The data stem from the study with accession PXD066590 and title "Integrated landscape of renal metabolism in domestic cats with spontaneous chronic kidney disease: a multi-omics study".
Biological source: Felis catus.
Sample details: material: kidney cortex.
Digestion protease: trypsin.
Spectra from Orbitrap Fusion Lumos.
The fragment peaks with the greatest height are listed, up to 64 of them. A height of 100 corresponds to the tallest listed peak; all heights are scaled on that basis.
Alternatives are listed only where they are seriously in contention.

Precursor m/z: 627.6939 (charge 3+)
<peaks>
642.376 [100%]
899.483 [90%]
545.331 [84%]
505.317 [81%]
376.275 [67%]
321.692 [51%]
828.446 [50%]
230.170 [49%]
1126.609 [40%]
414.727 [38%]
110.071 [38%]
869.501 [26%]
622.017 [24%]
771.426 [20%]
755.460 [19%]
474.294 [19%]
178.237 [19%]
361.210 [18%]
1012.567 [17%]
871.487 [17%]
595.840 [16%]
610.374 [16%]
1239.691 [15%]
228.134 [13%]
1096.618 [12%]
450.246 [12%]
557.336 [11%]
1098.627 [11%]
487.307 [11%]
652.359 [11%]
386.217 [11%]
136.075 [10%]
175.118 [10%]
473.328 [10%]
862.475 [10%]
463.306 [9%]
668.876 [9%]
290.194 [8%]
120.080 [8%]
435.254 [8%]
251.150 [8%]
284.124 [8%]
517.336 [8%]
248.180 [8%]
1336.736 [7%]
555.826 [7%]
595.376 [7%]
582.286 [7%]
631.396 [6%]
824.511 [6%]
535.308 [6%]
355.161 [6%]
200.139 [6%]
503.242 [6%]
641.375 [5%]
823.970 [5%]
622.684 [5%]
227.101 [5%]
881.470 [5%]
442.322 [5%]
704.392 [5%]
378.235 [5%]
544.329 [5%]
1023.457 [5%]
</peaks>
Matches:
1) [TMT6plex]-MLAPEGALNIHEK[TMT6plex]: 99%
Modified residues: a TMT 6/10/11-plex tag on the N-terminus and a TMT 6/10/11-plex tag on K13
Calculated monoisotopic mass: 1880.0595 Da
Intensity explained: 68%
Bonds covered: 11 of 12
Protein: Phosphatidylinositol transfer protein alpha isoform (PITPNA, A0ABI8ALP5)
Measured neutral mass: 1880.060 Da
Ion assignments:
| m/z | ion |
|---|---|
| 376.275 | y1 |
| 505.317 | y2 |
| 321.692 | y3^2 |
| 755.460 | y4 |
| 378.235 | y4^2 |
| 869.501 | y5 |
| 435.254 | y5^2 |
| 555.826 | y8^2 |
| 1336.736 | y10 |
| 668.876 | y10^2 |
| 704.392 | y11^2 |
| 361.210 | b1 |
| 474.294 | b2 |
| 545.331 | b3 |
| 771.426 | b5 |
| 828.446 | b6 |
| 899.483 | b7 |
| 1012.567 | b8 |
| 1126.609 | b9 |
| 1239.691 | b10 |
| 487.307 | y2-H2O |
| 881.470 | b7-H2O |
| 517.336 | a3 |
| 871.487 | a7 |
| 622.017 | parent-NH3^3 |
| 200.139 | int(LN-CO) |
| 227.101 | int(PE) |
| 228.134 | int(LN) |
| 251.150 | int(IH) |
| 284.124 | int(PEG) |
| 355.161 | int(APEG) |
| 582.286 | int(PEGALN) |
| 110.071 | imm(H) |
| 230.170 | tag ion |